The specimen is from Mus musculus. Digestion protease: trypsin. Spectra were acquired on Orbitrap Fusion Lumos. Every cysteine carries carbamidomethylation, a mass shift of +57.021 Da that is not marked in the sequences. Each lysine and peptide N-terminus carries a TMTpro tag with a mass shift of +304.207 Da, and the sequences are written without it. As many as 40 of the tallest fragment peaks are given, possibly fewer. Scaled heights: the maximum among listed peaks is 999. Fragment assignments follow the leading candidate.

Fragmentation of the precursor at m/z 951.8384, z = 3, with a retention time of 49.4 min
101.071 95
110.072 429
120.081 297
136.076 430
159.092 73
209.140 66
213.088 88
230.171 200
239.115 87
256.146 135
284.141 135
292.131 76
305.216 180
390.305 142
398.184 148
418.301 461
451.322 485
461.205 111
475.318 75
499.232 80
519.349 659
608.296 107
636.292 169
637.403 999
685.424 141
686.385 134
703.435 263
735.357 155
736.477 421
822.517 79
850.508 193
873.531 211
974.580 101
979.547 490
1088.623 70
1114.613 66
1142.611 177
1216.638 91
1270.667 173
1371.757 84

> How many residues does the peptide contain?
It has 18 residues.

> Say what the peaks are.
{"y2": 637.403, "b2": 519.349, "b6": 979.547, "y1": 451.322, "b1": 418.301, "Imm-Y": 136.076, "Imm-H": 110.072, "y3": 736.477, "Imm-F": 120.081, "b4": 703.435, "y4": 873.531, "b5": 850.508, "intact tag": 305.216, "b7": 1142.611, "b8": 1270.667, "PWNTH internal": 636.292, "PWNTHV internal": 735.357, "PWN internal": 398.184, "a1": 390.305, "b4-H2O": 685.424, "PW internal": 284.141, "PW-CO internal": 256.146, "y8++": 686.385, "PSFE internal": 461.205, "y5": 974.580, "Imm-Q": 101.071, "PD internal": 213.088, "TH internal": 239.115, "y8": 1371.757, "PWNT internal": 499.232, "YQ internal": 292.131, "Imm-W": 159.092, "y6": 1088.623, "a7": 1114.613}

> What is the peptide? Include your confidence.
LTPSFEYQPDPWNTHVWK 99%